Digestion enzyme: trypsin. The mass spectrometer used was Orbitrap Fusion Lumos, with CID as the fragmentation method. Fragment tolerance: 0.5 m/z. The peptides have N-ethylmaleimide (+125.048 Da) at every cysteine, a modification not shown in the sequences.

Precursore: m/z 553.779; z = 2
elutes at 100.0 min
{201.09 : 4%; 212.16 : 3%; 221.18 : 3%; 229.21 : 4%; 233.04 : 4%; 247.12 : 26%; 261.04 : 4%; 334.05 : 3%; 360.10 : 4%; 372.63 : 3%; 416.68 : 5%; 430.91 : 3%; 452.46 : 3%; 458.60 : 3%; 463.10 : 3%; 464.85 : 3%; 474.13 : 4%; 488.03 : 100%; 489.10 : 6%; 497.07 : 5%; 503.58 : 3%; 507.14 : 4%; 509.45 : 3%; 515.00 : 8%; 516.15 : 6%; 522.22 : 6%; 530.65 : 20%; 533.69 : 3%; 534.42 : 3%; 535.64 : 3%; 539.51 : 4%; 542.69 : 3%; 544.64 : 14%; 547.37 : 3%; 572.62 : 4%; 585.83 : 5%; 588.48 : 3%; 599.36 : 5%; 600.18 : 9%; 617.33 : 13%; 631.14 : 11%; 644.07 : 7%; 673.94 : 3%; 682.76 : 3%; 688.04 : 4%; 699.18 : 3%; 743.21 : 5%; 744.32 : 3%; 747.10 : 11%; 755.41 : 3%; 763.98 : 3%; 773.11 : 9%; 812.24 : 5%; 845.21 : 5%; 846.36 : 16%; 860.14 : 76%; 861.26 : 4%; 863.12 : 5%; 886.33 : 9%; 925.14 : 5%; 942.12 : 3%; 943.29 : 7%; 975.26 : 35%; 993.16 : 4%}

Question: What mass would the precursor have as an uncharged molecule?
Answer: A neutral mass of 1105.543 Da follows from (m/z − 1.00728) × 2.

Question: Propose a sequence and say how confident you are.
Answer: YGLEHFLDL (99%)

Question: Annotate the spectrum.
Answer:
mz,ion
247.12,y2
334.05,b3
360.10,y3
463.10,b4
488.03,b8(2+)
507.14,y4
544.64,prec-18(2+)
600.18,b5
644.07,y5
747.10,b6
773.11,y6
860.14,b7
861.26,b7+i
886.33,y7
943.29,y8
975.26,b8

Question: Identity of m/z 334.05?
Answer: m/z 334.05 is due to b3, that is, the first 3 residues (YGL), charge 1+.